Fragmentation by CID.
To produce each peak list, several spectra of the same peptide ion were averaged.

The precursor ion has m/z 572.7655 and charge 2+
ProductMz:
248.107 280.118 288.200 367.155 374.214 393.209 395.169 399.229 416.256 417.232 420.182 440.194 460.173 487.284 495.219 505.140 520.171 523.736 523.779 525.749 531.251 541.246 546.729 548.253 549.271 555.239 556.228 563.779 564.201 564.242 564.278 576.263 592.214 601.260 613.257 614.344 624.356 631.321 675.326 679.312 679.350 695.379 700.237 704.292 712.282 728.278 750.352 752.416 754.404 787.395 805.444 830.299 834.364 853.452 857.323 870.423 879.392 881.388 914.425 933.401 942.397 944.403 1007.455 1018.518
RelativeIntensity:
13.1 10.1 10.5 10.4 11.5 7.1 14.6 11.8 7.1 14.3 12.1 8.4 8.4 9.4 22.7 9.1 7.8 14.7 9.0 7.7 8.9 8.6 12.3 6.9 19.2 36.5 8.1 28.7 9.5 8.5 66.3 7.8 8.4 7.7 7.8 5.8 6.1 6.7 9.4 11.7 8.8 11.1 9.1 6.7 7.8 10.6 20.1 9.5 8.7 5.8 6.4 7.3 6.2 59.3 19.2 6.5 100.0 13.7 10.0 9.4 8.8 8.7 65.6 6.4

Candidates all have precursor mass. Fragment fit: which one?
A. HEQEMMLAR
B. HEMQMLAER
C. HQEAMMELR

C, HQEAMMELR. Totals of matched b and y ions: 3 for A, 1 for B and 10 for C.

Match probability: 99%
Ion assignments:
288.200 → y2
417.232 → y3
679.312 → y5
750.352 → y6
879.392 → y7
440.194 → y7^2+
1007.455 → y8
395.169 → b3
728.278 → b6
857.323 → b7
399.229 → y3-H2O
531.251 → y4-NH3
495.219 → y8-H2O^2+
248.107 → b2-H2O
367.155 → a3
564.242 → precursor-NH3^2+
460.173 → int. QEAM